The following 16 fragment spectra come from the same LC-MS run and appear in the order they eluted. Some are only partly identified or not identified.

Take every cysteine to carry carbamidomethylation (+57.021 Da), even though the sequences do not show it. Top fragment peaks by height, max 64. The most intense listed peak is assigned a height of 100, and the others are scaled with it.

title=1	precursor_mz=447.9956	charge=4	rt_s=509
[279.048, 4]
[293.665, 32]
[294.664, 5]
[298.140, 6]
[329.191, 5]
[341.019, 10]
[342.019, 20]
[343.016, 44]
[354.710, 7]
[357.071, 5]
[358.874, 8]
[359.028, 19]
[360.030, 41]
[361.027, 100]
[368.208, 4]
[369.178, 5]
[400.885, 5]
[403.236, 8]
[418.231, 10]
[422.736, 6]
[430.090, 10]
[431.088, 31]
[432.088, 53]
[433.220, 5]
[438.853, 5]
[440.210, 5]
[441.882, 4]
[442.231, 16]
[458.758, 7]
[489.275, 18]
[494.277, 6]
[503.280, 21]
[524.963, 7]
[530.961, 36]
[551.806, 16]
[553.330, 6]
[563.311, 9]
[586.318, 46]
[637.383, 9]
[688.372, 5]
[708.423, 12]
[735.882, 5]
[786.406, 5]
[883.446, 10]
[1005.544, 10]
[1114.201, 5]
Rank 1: TPPSRPAKAPAEPAAEAK
Certainty: fairly high, 90%
Next best: none
Bond coverage: 7 of 17; Precursor neutral mass: 1787.953 Da; Residues whose order the peaks leave open: P3-A9, P13-A14, A15-K18
Interpreted peaks: 293.665: y6 2+, 298.140: internal-PAE, 358.874: b11 3+, 369.178: internal-APAE, 418.231: y4, 422.736: y17 4+, 442.231: y9 2+, 530.961: y16 3+, 563.311: y17 3+, 586.318: y6, 637.383: internal-PSRPAK, 786.406: y8, 883.446: y9

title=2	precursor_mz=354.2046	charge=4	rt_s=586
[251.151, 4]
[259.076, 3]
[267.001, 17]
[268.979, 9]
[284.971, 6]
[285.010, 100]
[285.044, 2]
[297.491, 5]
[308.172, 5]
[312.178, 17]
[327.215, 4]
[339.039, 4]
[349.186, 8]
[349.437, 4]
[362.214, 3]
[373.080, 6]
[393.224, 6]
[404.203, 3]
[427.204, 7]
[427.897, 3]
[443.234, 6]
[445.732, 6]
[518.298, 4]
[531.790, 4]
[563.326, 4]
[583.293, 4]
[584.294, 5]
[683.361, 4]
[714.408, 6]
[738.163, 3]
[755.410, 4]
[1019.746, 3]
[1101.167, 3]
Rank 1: HLAAIGHPVAGDKK
Certainty: fairly high, 90%
Next best: none
Bond coverage: 5 of 13; Precursor neutral mass: 1412.789 Da; Residues whose order the peaks leave open: H1-L2, I5-G6, P8-V9, A10-K14
Interpreted peaks: 251.151: b2, 393.224: b4, 518.298: y5, 563.326: b6, 714.408: y7

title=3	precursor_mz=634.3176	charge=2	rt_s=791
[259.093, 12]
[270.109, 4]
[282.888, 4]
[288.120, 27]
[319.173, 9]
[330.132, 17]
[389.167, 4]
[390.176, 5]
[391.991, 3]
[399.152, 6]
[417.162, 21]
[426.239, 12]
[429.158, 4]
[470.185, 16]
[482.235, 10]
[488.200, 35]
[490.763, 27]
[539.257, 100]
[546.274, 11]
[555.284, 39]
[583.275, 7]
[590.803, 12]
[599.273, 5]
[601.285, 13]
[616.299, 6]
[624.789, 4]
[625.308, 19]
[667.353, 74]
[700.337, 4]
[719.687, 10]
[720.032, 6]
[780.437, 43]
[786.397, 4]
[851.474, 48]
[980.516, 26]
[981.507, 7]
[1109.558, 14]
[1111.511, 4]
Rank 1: SAEEALKGYSGR
Certainty: high, 99%
Next best: none
Bond coverage: 9 of 11; Precursor neutral mass: 1266.621 Da; Residues whose order the peaks leave open: S10-R12
Interpreted peaks: 259.093: internal-EE, 270.109: b3-H2O, 288.120: b3, 319.173: y3, 330.132: internal-AEE, 389.167: a4, 399.152: b4-H2O, 417.162: b4, 426.239: y8 2+, 470.185: b5-H2O, 482.235: y4, 488.200: b5, 490.763: y9 2+, 539.257: y5, 546.274: y10-H2O 2+, 555.284: y10 2+, 583.275: b6-H2O, 590.803: y11 2+, 601.285: b6, 625.308: p-H2O 2+, 667.353: y6, 780.437: y7, 786.397: b8, 851.474: y8, 980.516: y9, 1109.558: y10

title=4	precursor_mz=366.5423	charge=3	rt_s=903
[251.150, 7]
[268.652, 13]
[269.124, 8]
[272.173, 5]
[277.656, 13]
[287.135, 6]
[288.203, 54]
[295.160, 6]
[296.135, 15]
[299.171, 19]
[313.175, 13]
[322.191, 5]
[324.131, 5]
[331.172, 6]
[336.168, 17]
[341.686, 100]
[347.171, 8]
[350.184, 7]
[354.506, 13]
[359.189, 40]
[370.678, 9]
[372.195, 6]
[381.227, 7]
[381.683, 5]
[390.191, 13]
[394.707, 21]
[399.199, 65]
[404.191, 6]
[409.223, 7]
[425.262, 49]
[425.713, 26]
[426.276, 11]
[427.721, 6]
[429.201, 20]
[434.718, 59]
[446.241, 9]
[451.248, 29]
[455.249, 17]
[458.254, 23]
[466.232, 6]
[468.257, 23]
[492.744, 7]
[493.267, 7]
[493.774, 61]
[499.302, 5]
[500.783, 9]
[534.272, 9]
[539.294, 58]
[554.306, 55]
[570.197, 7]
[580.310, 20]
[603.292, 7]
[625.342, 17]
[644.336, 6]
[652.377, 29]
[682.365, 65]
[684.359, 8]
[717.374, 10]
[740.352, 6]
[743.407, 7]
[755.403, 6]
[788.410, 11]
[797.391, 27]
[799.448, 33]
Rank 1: VAQFLASHPK
Certainty: high, 99%
Next best: none
Bond coverage: 5 of 9; Precursor neutral mass: 1096.605 Da; Residues whose order the peaks leave open: V1-Q3, H8-K10
Interpreted peaks: 299.171: b3, 381.227: y3, 446.241: b4, 455.249: y8-H2O 2+, 468.257: y4, 539.294: y5, 652.377: y6, 799.448: y7
Another precursor seems to contribute: DLADGAEHLR, charge 3, m/z 366.18; its peaks: 288.203: y2, 425.262: y3, 554.306: y4, 625.342: y5, 682.365: y6, 797.391: y7

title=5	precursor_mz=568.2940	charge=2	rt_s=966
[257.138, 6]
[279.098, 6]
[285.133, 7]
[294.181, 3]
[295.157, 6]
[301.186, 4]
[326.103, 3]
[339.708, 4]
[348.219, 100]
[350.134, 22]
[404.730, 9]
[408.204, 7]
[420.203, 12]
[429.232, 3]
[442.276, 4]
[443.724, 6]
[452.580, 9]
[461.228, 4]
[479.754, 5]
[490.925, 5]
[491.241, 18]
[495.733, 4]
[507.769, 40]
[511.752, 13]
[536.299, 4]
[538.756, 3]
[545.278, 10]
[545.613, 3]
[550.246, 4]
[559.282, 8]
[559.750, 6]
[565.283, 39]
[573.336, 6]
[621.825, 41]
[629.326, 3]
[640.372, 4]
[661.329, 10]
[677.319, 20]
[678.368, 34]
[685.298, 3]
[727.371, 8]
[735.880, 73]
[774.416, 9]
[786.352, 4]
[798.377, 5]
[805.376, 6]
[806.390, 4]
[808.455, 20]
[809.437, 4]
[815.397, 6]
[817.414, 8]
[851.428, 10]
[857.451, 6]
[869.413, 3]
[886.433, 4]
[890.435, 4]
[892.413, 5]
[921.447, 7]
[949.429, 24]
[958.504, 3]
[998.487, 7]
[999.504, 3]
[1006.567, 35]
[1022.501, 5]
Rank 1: ITM(ox)LTEHFK
Certainty: fairly high, 90%
Next best: none
Bond coverage: 5 of 8; Precursor neutral mass: 1134.573 Da; Residues whose order the peaks leave open: T5-H7, F8-K9
Interpreted peaks: 294.181: y2, 429.232: y7-CH4SO 2+, 461.228: y7 2+, 479.754: y8-CH4SO 2+, 511.752: y8 2+, 536.299: p-CH4SO 2+, 661.329: y5, 774.416: y6, 857.451: y7-CH4SO, 921.447: y7, 958.504: y8-CH4SO, 1022.501: y8

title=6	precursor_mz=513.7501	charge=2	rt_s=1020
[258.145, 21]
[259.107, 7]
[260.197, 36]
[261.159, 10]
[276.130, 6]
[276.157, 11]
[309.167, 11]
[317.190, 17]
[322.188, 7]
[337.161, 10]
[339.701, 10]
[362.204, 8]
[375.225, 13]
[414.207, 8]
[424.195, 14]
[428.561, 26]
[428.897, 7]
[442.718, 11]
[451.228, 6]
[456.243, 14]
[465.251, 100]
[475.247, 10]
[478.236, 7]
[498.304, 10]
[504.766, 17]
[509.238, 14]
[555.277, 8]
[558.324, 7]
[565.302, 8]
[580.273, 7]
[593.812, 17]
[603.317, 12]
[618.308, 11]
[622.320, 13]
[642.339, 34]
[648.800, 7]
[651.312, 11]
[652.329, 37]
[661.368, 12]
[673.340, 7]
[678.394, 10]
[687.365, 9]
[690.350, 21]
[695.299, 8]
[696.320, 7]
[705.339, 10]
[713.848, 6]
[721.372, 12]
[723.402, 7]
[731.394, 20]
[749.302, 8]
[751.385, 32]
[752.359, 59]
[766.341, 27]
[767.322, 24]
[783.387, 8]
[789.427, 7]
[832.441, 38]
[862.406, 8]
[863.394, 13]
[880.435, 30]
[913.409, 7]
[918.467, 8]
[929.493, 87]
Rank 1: LFASEMSNK
Certainty: fairly high, 90%
Next best: none
Bond coverage: 4 of 8; Precursor neutral mass: 1025.486 Da; Residues whose order the peaks leave open: S4-S7, N8-K9
Interpreted peaks: 261.159: b2, 695.299: y6, 749.302: y7-NH3, 766.341: b7, 913.409: y8
Another precursor seems to contribute: FQTAEEFR, charge 2, m/z 514.24; its peaks: 322.188: y2, 451.228: y3, 580.273: y4, 651.312: y5, 752.359: y6

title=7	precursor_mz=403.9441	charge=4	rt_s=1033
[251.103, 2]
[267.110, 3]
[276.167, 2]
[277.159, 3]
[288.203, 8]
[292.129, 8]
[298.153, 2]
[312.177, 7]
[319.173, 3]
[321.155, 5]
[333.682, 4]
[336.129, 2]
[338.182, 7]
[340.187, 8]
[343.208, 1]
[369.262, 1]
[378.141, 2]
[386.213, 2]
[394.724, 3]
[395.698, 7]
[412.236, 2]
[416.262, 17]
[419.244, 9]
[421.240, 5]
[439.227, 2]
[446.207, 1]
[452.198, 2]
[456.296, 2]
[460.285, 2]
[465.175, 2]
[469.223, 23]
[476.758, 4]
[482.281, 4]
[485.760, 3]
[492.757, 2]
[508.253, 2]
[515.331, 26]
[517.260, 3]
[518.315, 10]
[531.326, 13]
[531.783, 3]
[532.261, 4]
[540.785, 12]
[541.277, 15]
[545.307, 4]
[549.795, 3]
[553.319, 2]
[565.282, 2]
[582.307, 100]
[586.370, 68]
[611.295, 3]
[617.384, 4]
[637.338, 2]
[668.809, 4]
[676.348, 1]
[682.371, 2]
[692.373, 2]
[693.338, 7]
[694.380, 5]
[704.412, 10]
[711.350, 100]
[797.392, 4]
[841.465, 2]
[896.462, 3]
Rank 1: IYDGMHVDEAGLHR
Certainty: fairly high, 90%
Next best: none
Bond coverage: 9 of 13; Precursor neutral mass: 1611.747 Da; Residues whose order the peaks leave open: I1-Y2, G4-M5, G11-L12, H13-R14
Interpreted peaks: 277.159: b2, 312.177: y2, 446.207: y12 3+, 482.281: y4, 508.253: y9-H2O 2+, 517.260: y9 2+, 553.319: y5, 611.295: y11 2+, 668.809: y12 2+, 682.371: y6, 797.392: y7, 896.462: y8

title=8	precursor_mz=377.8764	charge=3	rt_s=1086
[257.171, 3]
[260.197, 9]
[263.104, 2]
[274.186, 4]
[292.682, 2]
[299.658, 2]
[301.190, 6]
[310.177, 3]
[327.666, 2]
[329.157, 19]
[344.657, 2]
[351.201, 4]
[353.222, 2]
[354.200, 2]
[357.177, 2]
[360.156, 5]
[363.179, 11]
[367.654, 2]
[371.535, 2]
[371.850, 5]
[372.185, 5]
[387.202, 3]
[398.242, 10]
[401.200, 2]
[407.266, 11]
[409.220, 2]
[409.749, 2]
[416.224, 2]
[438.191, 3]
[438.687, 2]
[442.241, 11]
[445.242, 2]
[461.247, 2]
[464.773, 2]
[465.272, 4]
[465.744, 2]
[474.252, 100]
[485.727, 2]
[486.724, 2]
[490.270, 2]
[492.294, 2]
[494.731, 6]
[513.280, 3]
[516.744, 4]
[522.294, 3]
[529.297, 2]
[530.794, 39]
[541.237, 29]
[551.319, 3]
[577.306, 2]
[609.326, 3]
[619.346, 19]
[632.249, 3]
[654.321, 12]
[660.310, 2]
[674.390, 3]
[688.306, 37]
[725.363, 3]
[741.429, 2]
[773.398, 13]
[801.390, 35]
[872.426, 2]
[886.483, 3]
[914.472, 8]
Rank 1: ALGRDPDFIK
Certainty: high, 99%
Next best: none
Bond coverage: 6 of 9; Precursor neutral mass: 1130.607 Da; Residues whose order the peaks leave open: G3-D5, I9-K10
Interpreted peaks: 260.197: y2, 263.104: internal-DF, 310.177: y5 2+, 329.157: internal-GRD, 354.200: y9 3+, 360.156: internal-PDF, 363.179: b7 2+, 407.266: y3, 442.241: internal-LGRD, 465.744: y8-NH3 2+, 474.252: y8 2+, 513.280: b5, 522.294: y4, 530.794: y9 2+, 619.346: y5, 725.363: b7, 872.426: b8

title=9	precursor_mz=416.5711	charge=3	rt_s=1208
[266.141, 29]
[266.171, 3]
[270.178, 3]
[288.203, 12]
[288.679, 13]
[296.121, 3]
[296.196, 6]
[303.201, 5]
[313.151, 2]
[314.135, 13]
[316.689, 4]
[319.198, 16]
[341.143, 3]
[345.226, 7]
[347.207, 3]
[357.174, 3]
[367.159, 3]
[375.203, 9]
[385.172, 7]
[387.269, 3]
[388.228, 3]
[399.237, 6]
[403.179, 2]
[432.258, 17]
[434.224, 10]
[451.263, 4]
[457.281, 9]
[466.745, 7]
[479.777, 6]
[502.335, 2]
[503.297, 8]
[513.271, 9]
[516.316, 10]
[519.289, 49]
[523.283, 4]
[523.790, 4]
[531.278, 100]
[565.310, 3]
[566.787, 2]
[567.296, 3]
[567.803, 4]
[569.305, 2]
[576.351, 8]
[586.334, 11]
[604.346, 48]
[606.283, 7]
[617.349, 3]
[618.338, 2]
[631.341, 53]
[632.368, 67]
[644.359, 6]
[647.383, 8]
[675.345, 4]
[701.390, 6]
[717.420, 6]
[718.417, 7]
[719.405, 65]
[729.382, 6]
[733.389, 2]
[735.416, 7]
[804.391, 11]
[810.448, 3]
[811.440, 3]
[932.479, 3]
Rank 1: TKGGLFIPDTAK
Certainty: fairly high, 90%
Next best: none
Bond coverage: 5 of 11; Precursor neutral mass: 1246.691 Da; Residues whose order the peaks leave open: T1-L5, T10-K12
Interpreted peaks: 266.141: y5 2+, 314.135: internal-PDT, 319.198: y3, 375.203: internal-GGLF, 385.172: internal-PDTA, 399.237: b8-NH3 2+, 434.224: y4, 457.281: b5, 513.271: y5-H2O, 531.278: y5, 565.310: y11-NH3 2+, 576.351: a6, 586.334: b6-H2O, 604.346: b6, 644.359: y6, 717.420: b7
Another precursor seems to contribute: LSLSSGLR, charge 2, m/z 416.75; its peaks: 288.203: y2, 345.226: y3, 432.258: y4, 519.289: y5, 632.368: y6, 719.405: y7

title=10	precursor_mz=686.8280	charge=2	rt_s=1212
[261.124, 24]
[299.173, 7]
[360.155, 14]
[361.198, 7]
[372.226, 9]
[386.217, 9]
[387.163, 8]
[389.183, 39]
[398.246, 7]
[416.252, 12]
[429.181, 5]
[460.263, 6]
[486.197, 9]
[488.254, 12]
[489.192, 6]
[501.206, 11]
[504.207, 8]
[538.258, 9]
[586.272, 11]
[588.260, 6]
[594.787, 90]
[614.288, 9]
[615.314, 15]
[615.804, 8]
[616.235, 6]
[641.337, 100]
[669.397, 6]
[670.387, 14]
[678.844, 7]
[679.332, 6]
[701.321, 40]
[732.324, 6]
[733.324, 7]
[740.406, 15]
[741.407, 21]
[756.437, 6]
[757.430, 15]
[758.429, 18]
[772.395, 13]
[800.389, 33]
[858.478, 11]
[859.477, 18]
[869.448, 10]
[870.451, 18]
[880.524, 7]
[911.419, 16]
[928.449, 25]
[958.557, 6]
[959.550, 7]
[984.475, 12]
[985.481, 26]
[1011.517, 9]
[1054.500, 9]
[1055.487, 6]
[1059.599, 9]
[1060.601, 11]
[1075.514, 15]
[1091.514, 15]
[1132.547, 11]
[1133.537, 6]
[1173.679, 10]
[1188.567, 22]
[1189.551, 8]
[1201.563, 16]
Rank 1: SGPFDEVPASPNR
Certainty: fairly high, 90%
Next best: none
Bond coverage: 5 of 12; Precursor neutral mass: 1371.641 Da; Residues whose order the peaks leave open: S1-F4, P8-S10, P11-R13
Interpreted peaks: 360.155: internal-PFD, 386.217: y3, 389.183: b4, 486.197: b5-H2O, 504.207: b5, 641.337: y6, 732.324: b7, 740.406: y7, 869.448: y8, 984.475: y9

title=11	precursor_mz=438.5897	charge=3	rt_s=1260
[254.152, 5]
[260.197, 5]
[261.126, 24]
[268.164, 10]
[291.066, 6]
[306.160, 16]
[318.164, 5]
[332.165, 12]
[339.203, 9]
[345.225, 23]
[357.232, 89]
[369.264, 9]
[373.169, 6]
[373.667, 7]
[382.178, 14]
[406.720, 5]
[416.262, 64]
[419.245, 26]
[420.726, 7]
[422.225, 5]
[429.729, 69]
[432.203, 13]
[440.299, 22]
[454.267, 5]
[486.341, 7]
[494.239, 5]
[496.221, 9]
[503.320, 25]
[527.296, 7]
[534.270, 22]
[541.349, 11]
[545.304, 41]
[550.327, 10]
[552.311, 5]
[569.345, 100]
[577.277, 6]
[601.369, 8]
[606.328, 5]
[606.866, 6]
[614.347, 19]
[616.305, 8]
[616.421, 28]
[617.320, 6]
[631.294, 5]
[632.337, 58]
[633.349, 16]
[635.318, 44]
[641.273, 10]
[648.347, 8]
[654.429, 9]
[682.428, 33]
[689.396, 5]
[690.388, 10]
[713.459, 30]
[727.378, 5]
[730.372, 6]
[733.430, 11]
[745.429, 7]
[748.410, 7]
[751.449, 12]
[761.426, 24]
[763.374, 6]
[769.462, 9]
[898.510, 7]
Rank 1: RLVAELSEAVAR
Certainty: high, 99%
Next best: none
Bond coverage: 7 of 11; Precursor neutral mass: 1312.747 Da; Residues whose order the peaks leave open: R1-V3, V10-R12
Interpreted peaks: 345.225: y3, 369.264: b3, 416.262: y4, 440.299: b4, 527.296: y5-H2O, 541.349: a5, 545.304: y5, 552.311: b5-NH3, 569.345: b5, 632.337: y6, 654.429: a6, 682.428: b6, 745.429: y7, 751.449: b7-H2O, 769.462: b7, 898.510: b8

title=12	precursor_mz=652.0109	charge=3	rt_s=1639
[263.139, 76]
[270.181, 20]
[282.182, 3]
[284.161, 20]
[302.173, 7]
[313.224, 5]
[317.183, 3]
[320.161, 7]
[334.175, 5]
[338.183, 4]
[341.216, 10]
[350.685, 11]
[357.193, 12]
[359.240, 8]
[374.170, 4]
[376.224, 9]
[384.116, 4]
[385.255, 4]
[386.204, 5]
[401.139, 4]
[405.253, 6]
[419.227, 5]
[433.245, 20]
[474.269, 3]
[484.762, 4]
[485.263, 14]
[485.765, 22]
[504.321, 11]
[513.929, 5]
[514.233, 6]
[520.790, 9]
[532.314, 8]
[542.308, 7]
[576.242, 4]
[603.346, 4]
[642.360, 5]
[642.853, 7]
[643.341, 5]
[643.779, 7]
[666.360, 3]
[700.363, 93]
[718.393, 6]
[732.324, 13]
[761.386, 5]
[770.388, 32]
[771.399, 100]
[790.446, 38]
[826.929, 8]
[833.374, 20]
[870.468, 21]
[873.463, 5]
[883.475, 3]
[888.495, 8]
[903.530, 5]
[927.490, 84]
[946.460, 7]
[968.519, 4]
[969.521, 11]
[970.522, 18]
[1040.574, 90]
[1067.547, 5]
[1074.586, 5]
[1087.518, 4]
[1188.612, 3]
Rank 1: STILPEFVGHTFAVHNGK
Certainty: fairly high, 90%
Next best: none
Bond coverage: 5 of 17; Precursor neutral mass: 1953.011 Da; Residues whose order the peaks leave open: S1-T2, P5-V8, G9-H10, T11-K18
Interpreted peaks: 284.161: b3-H2O, 302.173: b3, 761.386: y14-H2O 2+, 770.388: y14 2+, 826.929: y15 2+, 873.463: y8, 883.475: y16 2+, 1067.547: y10
Another precursor seems to contribute: YVLGVAPEDLAR, charge 2, m/z 651.86; its peaks: 263.139: b2, 359.240: y3, 376.224: b3, 433.245: b4, 474.269: y4, 532.314: b5, 700.363: y6, 771.399: y7, 870.468: y8, 927.490: y9, 1040.574: y10

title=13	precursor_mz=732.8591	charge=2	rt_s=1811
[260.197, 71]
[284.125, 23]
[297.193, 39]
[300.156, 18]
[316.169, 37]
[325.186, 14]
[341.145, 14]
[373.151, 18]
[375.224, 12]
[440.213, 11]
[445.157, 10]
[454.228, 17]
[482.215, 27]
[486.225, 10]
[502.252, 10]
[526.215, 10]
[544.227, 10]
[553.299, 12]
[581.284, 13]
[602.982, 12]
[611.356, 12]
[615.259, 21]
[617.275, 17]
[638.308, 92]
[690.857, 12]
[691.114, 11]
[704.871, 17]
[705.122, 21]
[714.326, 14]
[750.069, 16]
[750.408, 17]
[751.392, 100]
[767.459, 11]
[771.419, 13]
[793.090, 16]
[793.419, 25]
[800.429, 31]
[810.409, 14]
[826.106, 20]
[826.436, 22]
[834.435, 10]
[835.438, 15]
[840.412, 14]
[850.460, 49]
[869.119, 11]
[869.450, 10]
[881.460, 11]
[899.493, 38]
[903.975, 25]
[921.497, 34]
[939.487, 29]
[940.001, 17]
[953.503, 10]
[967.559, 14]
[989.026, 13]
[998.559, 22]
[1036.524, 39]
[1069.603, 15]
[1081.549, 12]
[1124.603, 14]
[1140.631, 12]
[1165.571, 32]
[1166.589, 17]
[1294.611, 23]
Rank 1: VAEEDAVLGVFCR
Certainty: high, 99%
Next best: none
Bond coverage: 9 of 12; Precursor neutral mass: 1463.704 Da; Residues whose order the peaks leave open: V1-A2, F11-R13
Interpreted peaks: 300.156: b3, 445.157: internal-AEED, 482.215: y3, 526.215: b5-H2O, 544.227: b5, 581.284: y4, 615.259: b6, 638.308: y5, 714.326: b7, 751.392: y6, 850.460: y7, 921.497: y8, 1036.524: y9, 1165.571: y10, 1294.611: y11

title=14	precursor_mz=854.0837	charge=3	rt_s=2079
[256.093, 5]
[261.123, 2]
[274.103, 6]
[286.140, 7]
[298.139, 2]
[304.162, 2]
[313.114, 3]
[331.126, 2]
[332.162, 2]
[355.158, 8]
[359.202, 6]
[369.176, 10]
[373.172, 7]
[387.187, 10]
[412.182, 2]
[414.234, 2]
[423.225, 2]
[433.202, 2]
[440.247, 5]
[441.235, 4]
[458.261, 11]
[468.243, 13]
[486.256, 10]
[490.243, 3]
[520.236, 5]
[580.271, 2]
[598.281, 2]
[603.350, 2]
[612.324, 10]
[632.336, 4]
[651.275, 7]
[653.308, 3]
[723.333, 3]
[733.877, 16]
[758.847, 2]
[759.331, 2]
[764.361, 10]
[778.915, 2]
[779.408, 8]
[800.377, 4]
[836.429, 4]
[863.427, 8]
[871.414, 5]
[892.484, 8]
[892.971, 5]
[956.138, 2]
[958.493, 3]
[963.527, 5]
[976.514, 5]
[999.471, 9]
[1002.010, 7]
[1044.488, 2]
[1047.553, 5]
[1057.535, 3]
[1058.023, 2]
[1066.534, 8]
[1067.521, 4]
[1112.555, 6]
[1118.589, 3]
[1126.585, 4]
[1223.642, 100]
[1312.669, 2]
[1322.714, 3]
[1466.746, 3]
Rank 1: GDASVESMLDTCTAVAHLVATGVQK
Certainty: low, 60%
Next best: none
Precursor neutral mass: 2559.229 Da
Interpreted peaks: 313.114: b4-H2O, 331.126: b4, 412.182: b5-H2O, 414.234: y4-NH3, 603.350: y6, 892.484: y17 2+, 1057.535: y20-NH3 2+

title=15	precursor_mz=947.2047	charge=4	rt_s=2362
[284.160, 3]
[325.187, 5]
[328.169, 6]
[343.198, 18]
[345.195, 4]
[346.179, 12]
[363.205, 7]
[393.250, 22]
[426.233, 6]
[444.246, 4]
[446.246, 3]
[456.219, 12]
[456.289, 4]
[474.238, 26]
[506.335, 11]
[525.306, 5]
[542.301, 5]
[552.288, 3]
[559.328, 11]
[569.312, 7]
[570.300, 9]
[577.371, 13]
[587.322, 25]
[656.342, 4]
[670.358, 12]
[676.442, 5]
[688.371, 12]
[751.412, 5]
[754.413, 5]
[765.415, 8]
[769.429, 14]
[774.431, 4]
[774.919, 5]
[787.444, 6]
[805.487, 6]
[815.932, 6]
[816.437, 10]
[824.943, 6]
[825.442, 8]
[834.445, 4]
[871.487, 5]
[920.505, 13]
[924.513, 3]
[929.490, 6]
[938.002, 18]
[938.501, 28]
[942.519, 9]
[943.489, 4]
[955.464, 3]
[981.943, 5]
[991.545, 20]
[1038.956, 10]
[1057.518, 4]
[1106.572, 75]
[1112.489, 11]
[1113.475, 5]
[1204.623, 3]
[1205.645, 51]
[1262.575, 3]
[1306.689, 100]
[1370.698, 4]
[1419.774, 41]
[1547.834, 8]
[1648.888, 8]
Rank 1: AVPVSPPIYPAAVNWFDSSDDLDSALDGKDYAYAR
Certainty: low, 60%
Next best: none
Precursor neutral mass: 3784.790 Da
Interpreted peaks: 924.513: b9, 1038.956: y19 2+, 1112.489: y20 2+
Another precursor seems to contribute: MLTQLTVDADEVALFVK, charge 2, m/z 947.01; its peaks: 346.179: b3, 393.250: y3, 474.238: b4, 506.335: y4, 577.371: y5, 587.322: b5, 676.442: y6, 688.371: b6, 787.444: b7, 805.487: y7, 920.505: y8, 991.545: y9, 1106.572: y10, 1205.645: y11, 1306.689: y12, 1419.774: y13, 1547.834: y14, 1648.888: y15

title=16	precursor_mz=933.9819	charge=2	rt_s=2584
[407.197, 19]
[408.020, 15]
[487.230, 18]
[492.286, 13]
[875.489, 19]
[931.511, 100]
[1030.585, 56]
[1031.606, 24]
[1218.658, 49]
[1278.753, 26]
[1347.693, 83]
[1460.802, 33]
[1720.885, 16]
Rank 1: SGVYIEGMVGPWLVFGR
Certainty: fairly high, 90%
Next best: none
Bond coverage: 5 of 16; Precursor neutral mass: 1865.949 Da; Residues whose order the peaks leave open: S1-Y4, G7-M8, G10-R17
Interpreted peaks: 407.197: b4, 931.511: y8, 1030.585: y9, 1218.658: y11, 1347.693: y12

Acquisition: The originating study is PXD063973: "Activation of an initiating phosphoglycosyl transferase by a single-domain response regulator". Species sampled: Myxococcus xanthus DK 1622. Conditions of this sample: strain: DK1622 background; material: cells. Proteolysis was carried out with trypsin. Note that the data were acquired on Orbitrap Exploris 480 with HCD fragmentation.